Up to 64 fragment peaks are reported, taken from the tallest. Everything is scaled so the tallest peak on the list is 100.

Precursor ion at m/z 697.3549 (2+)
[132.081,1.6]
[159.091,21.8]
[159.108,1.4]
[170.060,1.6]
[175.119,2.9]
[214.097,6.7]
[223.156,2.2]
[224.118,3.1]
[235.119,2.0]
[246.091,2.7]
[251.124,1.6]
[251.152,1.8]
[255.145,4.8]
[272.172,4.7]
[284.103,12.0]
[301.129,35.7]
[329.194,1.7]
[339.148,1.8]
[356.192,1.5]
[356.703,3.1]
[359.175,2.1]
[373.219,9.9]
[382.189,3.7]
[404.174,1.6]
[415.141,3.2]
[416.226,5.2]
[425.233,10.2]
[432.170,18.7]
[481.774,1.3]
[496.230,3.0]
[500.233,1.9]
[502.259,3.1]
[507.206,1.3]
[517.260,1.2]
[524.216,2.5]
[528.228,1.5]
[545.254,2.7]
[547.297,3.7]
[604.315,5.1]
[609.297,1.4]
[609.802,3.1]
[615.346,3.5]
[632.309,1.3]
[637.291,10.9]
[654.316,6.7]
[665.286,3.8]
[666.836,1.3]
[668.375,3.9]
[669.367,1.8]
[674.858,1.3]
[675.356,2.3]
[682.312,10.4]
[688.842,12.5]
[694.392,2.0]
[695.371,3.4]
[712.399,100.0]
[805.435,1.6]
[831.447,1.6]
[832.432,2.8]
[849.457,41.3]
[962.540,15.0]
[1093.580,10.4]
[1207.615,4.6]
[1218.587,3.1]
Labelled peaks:
175.12  y1 +R
272.17  y2 +P
373.22  y3 +T
502.26  y4 +E
615.35  y5 +L
712.40  y6 +P
356.70  y6++
849.46  y7 +H
425.23  y7++
962.54  y8 +L
481.77  y8++
1093.58  y9 +M
547.30  y9++
1207.62  y10 +N
604.32  y10++
301.13  b2 +WN
432.17  b3 +M
545.25  b4 +L
682.31  b5 +H
255.15  y2-NH3
356.19  y3-NH3
694.39  y6-H2O
695.37  y6-NH3
831.45  y7-H2O
832.43  y7-NH3
416.23  y7-H2O++
284.10  b2-NH3
415.14  b3-NH3
528.23  b4-NH3
665.29  b5-NH3
404.17  a3
517.26  a4
654.32  a5
688.84  prec-NH3++
223.16  internal LH-CO
235.12  internal HP
246.09  internal NM
251.15  internal LH
359.18  internal NML
382.19  internal MLH
496.23  internal NMLH
159.09  Imm-W
Rank 1: WNMLHPLETPR (99%)
Monoisotopic mass: 1392.6972 Da
Precursor error: -1.4 ppm
Matched intensity: 87%
Bonds covered: 10 of 10
Protein's organism: Escherichia coli
Residues whose order the peaks leave open: none

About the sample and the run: The study's record names Escherichia coli and Saccharomyces cerevisiae. Experimental condition: material: recombinant Trx-Pol32 RBM (aa 248-264) fusion protein expressed in E. coli; treatment: in vitro kinase reaction with TAP-tagged Rim11. Protease for the digest: trypsin. The mass spectrometer used was Orbitrap Exploris 480, with HCD as the fragmentation method.